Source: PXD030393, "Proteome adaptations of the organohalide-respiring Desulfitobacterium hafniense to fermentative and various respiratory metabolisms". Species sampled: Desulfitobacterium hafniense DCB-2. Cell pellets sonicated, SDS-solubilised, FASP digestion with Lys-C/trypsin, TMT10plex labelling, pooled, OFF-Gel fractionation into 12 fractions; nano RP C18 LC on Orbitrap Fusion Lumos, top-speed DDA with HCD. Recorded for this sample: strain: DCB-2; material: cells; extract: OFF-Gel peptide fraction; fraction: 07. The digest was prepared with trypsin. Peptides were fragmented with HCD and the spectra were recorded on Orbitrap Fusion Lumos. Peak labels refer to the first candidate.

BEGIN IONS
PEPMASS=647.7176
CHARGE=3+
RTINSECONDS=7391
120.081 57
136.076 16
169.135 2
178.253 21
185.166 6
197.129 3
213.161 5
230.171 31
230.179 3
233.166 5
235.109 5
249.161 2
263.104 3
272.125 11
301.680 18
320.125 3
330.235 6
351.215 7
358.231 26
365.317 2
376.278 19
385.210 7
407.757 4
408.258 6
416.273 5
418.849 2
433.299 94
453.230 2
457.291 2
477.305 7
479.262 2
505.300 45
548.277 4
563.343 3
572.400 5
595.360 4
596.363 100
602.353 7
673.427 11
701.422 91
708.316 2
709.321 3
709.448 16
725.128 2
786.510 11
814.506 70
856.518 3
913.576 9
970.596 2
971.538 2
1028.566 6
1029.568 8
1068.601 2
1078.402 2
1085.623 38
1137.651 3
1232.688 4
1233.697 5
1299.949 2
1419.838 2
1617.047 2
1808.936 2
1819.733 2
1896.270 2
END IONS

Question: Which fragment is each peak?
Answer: y1 (376.278); y2 (433.299); y3 (596.363); y4 (709.448); y5 (856.518); y6 (971.538); y7 (1028.566); b1 (358.231); b2 (505.300); b3 (602.353); b4 (701.422); b5 (814.506); b6 (913.576); b7 (970.596); b8 (1085.623); b9 (1232.688); y2-NH3 (416.273); b8-NH3 (1068.601); a1 (330.235); a2 (477.305); a4 (673.427); a5 (786.510); internal PV-CO (169.135); internal VL-CO (185.166); internal PV (197.129); internal VL (213.161); internal DF-CO (235.109); internal DF (263.104); internal VGD (272.125); internal GDF (320.125); internal LVGD (385.210); immonium F (120.081); immonium Y (136.076); whole tag (230.171); b9 M+1 (1233.697)

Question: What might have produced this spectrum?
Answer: [TMT6plex]-QFPVLVGDFLYGK[TMT6plex] [99%]

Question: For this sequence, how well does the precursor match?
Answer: The theoretical m/z is 647.7132, which gives an error of +6.8 ppm.

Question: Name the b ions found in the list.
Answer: b1, b2, b3, b4, b5, b6, b7, b8 and b9.

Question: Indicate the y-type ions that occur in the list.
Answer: y1, y2, y3, y4, y5, y6 and y7.

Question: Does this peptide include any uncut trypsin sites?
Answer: No, none.